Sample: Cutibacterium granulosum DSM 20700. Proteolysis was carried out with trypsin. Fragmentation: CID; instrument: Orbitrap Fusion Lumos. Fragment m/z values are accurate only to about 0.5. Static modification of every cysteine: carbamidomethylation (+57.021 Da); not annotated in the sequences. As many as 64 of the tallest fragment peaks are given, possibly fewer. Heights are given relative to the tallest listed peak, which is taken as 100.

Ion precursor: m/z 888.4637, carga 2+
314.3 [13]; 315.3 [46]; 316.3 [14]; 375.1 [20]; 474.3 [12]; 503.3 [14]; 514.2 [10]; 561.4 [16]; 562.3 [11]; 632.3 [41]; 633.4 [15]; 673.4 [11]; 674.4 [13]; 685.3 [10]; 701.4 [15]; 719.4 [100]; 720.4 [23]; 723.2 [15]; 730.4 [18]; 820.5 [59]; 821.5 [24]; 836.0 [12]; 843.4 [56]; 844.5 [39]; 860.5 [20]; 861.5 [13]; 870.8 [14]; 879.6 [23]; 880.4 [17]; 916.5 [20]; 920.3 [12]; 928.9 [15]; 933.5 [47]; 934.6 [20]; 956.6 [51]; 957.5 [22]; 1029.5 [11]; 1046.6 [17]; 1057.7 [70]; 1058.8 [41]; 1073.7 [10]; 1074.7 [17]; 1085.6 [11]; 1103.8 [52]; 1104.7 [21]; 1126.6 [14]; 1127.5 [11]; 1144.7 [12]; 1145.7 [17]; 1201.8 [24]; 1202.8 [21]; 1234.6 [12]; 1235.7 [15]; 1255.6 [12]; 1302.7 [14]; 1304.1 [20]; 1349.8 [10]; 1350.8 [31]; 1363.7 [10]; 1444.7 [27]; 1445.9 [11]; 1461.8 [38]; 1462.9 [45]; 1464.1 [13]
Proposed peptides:
#1 DVVIDMGLLTSEQLDK, 99%
Mods: none
Formula: C76H130N18O28S
Calculated mass: 1774.9023 Da
Precursor mass error: +6.0 ppm
Cleavages seen: 11 of 15
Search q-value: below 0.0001
Organism: Cutibacterium granulosum
Neutral mass: 1774.913 Da
Residues the ladder does not order: D1-V3, L14-K16
Fragment annotation: 314.3 is b3+, 375.1 is y3+, 503.3 is y4+, 632.3 is y5+, 633.4 is y5+ 13C, 673.4 is b6+, 701.4 is y6-H2O+, 719.4 is y6+, 720.4 is y6+ 13C, 730.4 is b7+, 820.5 is y7+, 821.5 is y7+ 13C, 843.4 is b8+, 844.5 is b8+ 13C, 879.6 is parent-H2O++, 916.5 is y8-NH3+, 933.5 is y8+, 934.6 is y8+ 13C, 956.6 is b9+, 957.5 is b9+ 13C, 1046.6 is y9+, 1057.7 is b10+, 1058.8 is b10+ 13C, 1085.6 is y10-H2O+, 1103.8 is y10+, 1104.7 is y10+ 13C, 1126.6 is b11-H2O+, 1127.5 is b11-H2O+ 13C, 1144.7 is b11+, 1234.6 is y11+, 1255.6 is b12-H2O+, 1349.8 is y12+, 1462.9 is y13+, 1464.1 is y13+ 13C